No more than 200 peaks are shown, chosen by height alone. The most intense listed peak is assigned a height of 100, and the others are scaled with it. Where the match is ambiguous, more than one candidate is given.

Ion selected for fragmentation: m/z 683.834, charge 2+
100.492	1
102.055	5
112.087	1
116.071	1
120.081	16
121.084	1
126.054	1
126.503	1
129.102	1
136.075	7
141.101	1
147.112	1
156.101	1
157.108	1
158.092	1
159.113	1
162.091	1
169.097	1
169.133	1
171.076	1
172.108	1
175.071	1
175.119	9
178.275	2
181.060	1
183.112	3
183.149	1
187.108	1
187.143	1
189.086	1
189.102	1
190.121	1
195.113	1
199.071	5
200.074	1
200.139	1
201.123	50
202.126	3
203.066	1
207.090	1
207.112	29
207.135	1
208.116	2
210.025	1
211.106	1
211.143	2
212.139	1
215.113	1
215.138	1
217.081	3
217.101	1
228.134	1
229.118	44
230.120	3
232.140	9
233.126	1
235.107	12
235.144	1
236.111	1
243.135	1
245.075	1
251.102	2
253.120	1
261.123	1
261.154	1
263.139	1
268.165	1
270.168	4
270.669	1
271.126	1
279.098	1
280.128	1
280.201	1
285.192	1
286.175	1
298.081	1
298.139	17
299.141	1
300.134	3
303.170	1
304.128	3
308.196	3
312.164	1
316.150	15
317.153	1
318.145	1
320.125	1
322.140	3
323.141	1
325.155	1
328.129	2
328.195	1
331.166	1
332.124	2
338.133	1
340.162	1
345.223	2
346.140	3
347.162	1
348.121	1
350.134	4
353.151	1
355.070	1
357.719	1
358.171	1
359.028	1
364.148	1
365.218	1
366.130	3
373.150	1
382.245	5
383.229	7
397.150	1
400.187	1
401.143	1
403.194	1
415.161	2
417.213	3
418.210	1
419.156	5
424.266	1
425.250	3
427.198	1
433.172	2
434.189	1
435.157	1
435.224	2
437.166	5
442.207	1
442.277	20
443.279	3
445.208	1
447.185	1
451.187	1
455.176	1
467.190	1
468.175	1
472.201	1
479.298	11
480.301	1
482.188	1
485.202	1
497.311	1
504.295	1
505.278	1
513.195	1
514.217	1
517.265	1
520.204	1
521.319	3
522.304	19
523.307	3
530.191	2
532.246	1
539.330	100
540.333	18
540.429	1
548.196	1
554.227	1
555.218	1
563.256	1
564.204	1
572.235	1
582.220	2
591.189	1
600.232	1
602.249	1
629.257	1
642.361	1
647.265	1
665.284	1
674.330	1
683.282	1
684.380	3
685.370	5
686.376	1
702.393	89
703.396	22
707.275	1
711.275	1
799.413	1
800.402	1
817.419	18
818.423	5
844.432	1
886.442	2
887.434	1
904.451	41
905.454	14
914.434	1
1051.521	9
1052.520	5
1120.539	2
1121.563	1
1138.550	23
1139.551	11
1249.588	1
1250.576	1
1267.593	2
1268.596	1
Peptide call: VESFSDYPPLGR
Estimated confidence: 99%
Modified residues: none
Calculated monoisotopic mass: 1365.6565 Da
Explained intensity: 83%
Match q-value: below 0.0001
Precursor neutral mass: 1365.653 Da
Termini: one end was not made by the enzyme
Peak annotations: immonium E (102.06) | immonium R-NH3 (112.09) | immonium F (120.08) | immonium F isotope (121.08) | immonium Y (136.08) | y1-H2O (157.11) | y1-NH3 (158.09) | int. SD-CO (175.07) | y1 (175.12) | int. PL-CO (183.15) | int. ES-CO (189.09) | int. PP (195.11) | int. ES-H2O (199.07) | int. ES-H2O isotope (200.07) | a2 (201.12) | a2 isotope (202.13) | int. SD (203.07) | int. SF-CO (207.11) | int. SF-CO isotope (208.12) | b2-H2O (211.11) | int. PL (211.14) | y2-NH3 (215.11) | int. ES (217.08) | b2 (229.12) | b2 isotope (230.12) | y2 (232.14) | int. YP-CO (233.13) | int. SF (235.11) | int. SF isotope (236.11) | int. DY-CO (251.10) | int. YP (261.12) | int. PLG (268.17) | int. DY (279.10) | b3-H2O (298.14) | b3-H2O isotope (299.14) | int. SFS-H2O (304.13) | int. PPL (308.20) | b3 (316.15) | b3 isotope (317.15) | int. SFS (322.14) | int. SFS isotope (323.14) | y3-NH3 (328.20) | int. FSD-H2O (332.12) | y3 (345.22) | int. ESF-H2O (346.14) | int. SDY-H2O (348.12) | int. FSD (350.13) | int. ESF (364.15) | int. PPLG (365.22) | int. SDY (366.13) | y4-H2O (424.27) | y4-NH3 (425.25) | int. SFSD (437.17) | y4 (442.28) | y4 isotope (443.28) | b4-H2O (445.21) | int. FSDY (513.20) | y5-NH3 (522.30) | y5-NH3 isotope (523.31) | y5 (539.33) | y5 isotope (540.33) | b6-H2O (647.27) | y6 (702.39) | y6 isotope (703.40) | y7-H2O (799.41) | y7 (817.42) | y7 isotope (818.42) | y8-H2O (886.44) | y8 (904.45) | y8 isotope (905.45) | y9 (1051.52) | y9 isotope (1052.52) | y10-H2O (1120.54) | y10 (1138.55) | y10 isotope (1139.55) | y11-H2O (1249.59) | y11 (1267.59) | y11 isotope (1268.60)

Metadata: The sample material stems from Homo sapiens. Experimental condition: material: conditioned medium; strain: follower subpopulation. The peptides come from proteins digested with trypsin. The spectra come from Thermo Orbitrap Fusion Lumos Tribrid, and fragmentation was by HCD.